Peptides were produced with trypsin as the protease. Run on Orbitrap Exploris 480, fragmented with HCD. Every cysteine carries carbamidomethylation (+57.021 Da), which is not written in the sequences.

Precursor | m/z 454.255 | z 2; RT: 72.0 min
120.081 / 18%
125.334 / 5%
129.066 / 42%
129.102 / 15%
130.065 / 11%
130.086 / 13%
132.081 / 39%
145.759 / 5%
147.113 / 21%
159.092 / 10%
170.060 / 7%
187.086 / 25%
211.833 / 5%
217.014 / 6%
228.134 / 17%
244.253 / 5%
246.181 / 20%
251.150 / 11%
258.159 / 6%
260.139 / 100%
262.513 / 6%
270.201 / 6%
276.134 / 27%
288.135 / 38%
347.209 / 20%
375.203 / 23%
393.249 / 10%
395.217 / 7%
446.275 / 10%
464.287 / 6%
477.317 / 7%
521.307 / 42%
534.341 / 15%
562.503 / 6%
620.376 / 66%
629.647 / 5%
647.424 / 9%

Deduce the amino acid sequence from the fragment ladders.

Precursor at m/z 454.255 and 2+, hence neutral mass 906.495 Da.

Reading the y ions from the C-terminus, with water plus a proton (19.018) as the start:
y1 147.113: +128.095 = K
y2 246.181: +99.068 = V
y3 393.249: +147.068 = F
y4 464.287: +71.038 = A
y5 521.307: +57.020 = G
y6 620.376: +99.069 = V
From: last y ion; to: whole peptide (MH+); difference: 287.13 = maybe M + R, or T + W; order not shown

These singly charged ions give only part of the sequence: <287.13>VGAFVK.

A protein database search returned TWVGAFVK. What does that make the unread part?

Gap 287.13 -> TW (287.127)
The peptide's calculated mass is 906.496 Da.

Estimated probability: 99%
Assignments: 147.113 is y1 | 246.181 is y2 | 393.249 is y3 | 464.287 is y4 | 521.307 is y5 | 620.376 is y6 | 288.135 is b2 | 129.102 is y1-H2O | 130.086 is y1-NH3 | 446.275 is y4-H2O | 395.217 is y7-NH3 2+ | 260.139 is a2 | 129.066 is GA internal | 228.134 is VGA internal | 276.134 is GAF internal | 375.203 is VGAF internal | 120.081 is immonium F | 159.092 is immonium W